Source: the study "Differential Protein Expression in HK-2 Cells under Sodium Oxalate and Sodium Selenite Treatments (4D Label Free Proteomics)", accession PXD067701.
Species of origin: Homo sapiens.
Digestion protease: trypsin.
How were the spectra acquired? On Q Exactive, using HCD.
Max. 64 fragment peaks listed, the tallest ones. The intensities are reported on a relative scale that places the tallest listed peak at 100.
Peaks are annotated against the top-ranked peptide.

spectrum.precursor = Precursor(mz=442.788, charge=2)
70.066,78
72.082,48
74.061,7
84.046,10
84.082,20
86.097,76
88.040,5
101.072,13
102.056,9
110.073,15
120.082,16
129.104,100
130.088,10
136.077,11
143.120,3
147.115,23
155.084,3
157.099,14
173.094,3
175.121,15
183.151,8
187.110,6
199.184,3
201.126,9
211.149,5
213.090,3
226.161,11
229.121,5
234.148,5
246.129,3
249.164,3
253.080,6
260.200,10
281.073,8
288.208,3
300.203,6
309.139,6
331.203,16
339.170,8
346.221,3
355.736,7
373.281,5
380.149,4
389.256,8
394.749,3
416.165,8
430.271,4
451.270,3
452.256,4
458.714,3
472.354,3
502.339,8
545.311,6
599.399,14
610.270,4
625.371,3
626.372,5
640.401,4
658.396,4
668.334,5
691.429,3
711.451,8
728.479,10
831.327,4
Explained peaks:
72.082  imm(V)
84.046  imm(Q-NH3)
84.082  imm(K-NH3)
86.097  imm(L/I)
101.072  imm(Q)
129.104  a2+
130.088  y1-NH3+
147.115  y1+
157.099  b2+
260.200  y2+
373.281  y3+
472.354  y4+
625.371  b6+
711.451  y6-NH3+
728.479  y6+
First choice: GVQQVLLK
Confidence: 65%
Observed mass: 883.561 Da